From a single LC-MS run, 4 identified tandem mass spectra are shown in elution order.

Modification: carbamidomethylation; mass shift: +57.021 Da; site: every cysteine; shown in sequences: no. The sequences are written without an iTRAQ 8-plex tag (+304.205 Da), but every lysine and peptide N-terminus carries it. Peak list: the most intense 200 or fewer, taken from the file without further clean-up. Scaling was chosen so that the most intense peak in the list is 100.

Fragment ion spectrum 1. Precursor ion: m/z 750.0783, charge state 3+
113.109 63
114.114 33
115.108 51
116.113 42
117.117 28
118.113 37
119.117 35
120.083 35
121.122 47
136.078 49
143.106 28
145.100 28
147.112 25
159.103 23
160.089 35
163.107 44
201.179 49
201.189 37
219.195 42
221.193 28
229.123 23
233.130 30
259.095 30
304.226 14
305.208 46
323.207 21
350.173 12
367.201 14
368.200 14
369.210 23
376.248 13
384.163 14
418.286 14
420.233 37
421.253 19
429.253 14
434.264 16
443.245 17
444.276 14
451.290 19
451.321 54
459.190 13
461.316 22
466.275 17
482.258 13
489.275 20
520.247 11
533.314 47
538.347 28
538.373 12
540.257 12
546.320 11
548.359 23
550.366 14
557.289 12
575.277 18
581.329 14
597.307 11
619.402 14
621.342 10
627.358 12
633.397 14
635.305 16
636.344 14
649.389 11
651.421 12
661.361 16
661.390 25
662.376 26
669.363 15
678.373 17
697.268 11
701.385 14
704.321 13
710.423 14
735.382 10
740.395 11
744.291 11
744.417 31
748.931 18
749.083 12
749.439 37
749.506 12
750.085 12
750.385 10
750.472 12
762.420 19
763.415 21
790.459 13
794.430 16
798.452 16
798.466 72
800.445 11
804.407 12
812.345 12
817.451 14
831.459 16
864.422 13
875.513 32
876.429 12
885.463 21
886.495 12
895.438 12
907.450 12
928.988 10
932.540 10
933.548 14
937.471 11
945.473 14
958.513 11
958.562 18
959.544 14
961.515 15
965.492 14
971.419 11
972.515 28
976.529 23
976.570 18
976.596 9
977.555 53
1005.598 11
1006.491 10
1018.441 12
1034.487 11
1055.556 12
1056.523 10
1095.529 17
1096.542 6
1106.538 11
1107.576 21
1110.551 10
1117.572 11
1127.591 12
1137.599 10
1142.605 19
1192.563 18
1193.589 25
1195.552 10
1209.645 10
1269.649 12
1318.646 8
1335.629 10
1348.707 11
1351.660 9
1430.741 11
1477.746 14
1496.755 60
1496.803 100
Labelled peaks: 451.32: y1; 538.35: y2; 798.47: y4; 443.25: y5++; 972.52: y6; 420.23: b1; 533.31: b2; 661.39: b3; 762.42: b4; 875.51: b5; 976.57: b6; 744.42: b4-H2O; 958.56: b6-H2O; 959.54: b6-NH3; 1430.74: b11-NH3; 633.40: a3; 749.08: prec+++; 136.08: imm(Y); 113.11: tag reporter; 114.11: tag reporter; 115.11: tag reporter; 116.11: tag reporter; 117.12: tag reporter; 118.11: tag reporter; 119.12: tag reporter; 121.12: tag reporter
Likeliest peptide: DIQTLTPSISSPYSK at M+3 [99%]

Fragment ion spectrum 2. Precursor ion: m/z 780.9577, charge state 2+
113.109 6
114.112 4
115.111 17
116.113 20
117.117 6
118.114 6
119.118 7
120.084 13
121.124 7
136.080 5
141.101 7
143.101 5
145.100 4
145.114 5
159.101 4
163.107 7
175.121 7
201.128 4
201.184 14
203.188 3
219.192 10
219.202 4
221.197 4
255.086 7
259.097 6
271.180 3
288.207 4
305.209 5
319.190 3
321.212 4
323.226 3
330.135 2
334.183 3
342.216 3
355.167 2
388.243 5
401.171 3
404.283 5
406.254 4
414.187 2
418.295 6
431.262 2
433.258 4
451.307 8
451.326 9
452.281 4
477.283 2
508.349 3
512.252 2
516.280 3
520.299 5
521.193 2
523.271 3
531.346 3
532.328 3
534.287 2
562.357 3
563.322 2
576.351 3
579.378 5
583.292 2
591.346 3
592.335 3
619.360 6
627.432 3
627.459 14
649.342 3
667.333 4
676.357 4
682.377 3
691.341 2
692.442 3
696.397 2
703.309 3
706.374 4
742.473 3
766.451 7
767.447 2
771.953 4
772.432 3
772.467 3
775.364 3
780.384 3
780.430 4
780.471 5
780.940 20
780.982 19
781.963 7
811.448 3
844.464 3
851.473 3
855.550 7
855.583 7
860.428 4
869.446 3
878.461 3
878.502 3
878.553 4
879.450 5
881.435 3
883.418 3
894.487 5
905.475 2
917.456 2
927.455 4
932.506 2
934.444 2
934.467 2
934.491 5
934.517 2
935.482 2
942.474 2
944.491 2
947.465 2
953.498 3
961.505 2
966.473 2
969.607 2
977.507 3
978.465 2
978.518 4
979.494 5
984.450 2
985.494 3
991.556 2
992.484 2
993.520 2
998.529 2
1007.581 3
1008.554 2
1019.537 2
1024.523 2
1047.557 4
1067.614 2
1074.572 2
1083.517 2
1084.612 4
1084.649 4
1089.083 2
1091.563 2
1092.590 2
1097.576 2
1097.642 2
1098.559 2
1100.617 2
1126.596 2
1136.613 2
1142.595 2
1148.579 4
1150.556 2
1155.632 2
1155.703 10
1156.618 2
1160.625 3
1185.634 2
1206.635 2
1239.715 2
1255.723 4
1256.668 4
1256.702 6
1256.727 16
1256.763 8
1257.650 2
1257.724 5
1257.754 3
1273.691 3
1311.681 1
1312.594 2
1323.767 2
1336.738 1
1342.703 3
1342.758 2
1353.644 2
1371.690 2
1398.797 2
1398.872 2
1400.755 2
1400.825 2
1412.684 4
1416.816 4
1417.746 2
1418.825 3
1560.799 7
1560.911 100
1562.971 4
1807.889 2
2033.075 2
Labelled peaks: 175.12: y1; 288.21: y2; 627.46: y5; 742.47: y6; 855.55: y7; 1084.65: y9; 1155.70: y10; 406.25: b1; 591.35: b3; 706.37: b4; 934.49: b6; 1047.56: b7; 1160.63: b8; 271.18: y2-NH3; 477.28: y8-NH3++; 1067.61: y9-NH3; 917.46: b6-NH3; 1255.72: b9-H2O; 1256.70: b9-NH3; 771.95: prec-H2O++; 772.47: prec-NH3++; 113.11: tag reporter; 114.11: tag reporter; 115.11: tag reporter; 116.11: tag reporter; 117.12: tag reporter; 118.11: tag reporter; 119.12: tag reporter
Likeliest peptide: TANDLN(+0.98)LLILR [99%]

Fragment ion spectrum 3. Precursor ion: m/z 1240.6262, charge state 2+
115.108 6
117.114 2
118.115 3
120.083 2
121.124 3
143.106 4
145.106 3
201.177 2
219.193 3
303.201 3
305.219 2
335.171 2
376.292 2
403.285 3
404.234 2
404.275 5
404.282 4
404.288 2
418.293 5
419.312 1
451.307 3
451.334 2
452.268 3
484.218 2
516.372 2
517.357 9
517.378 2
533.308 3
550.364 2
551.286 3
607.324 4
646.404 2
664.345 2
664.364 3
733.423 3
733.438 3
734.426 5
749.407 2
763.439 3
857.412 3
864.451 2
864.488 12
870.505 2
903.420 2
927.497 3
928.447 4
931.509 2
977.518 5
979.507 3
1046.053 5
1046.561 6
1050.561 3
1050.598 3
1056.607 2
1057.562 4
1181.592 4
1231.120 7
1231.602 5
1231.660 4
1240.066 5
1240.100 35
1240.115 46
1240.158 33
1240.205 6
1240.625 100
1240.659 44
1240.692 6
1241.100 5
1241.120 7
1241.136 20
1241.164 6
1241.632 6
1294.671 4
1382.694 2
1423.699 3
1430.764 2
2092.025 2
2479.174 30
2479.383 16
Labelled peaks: 551.29: y5; 664.36: y6; 763.44: y7; 864.49: y8; 979.51: y9; 1050.56: y10; 1181.59: y11; 1294.67: y12; 1423.70: y13; 404.28: b1; 517.36: b2; 733.44: b4; 870.51: b5; 927.50: b6; 376.29: a1; 1231.12: prec-H2O++; 1231.60: prec-NH3++; 115.11: tag reporter; 117.11: tag reporter; 118.12: tag reporter
Likeliest peptide: VITDHGEELMADTVLFATGR at M+1 [99%]

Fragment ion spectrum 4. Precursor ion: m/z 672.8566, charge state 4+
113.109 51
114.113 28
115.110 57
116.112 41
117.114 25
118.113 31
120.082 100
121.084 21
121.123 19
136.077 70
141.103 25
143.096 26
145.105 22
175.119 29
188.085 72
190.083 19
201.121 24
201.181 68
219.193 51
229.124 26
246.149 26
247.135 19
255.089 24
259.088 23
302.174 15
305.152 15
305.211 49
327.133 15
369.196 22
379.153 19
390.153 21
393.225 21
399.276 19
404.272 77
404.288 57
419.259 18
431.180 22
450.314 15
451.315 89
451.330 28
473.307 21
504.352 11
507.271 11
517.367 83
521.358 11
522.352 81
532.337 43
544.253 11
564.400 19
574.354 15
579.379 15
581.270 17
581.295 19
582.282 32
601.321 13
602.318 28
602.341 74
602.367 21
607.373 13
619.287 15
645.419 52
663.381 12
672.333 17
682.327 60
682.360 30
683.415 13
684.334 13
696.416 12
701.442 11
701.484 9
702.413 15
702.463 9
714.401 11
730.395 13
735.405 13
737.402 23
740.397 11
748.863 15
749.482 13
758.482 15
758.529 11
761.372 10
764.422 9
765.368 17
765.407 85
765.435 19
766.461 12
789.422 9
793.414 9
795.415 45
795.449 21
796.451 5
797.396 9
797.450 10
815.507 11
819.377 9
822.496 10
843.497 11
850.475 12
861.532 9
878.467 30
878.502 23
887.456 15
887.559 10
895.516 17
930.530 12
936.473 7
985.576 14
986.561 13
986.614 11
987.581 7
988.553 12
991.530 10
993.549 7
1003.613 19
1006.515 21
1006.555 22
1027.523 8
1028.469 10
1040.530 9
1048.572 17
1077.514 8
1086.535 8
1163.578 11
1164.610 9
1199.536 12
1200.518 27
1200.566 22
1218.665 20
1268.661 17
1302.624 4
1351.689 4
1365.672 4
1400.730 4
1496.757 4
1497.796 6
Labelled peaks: 451.32: y1; 522.35: y2; 749.48: y4; 473.31: b2; 602.34: b3; 765.41: b4; 878.50: b5; 1006.56: b6; 1268.66: b8; 1496.76: b10; 988.55: b6-H2O; 574.35: a3; 431.18: int. DLDS; 136.08: imm(Y); 305.21: tag ion; 113.11: tag reporter; 114.11: tag reporter; 115.11: tag reporter; 116.11: tag reporter; 117.11: tag reporter; 118.11: tag reporter
Likeliest peptide: PAEYLQFDLDSLDQNLAK [99%]

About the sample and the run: Organism of origin: Arachis hypogaea. The protease here was trypsin. Which instrument? TripleTOF 5600.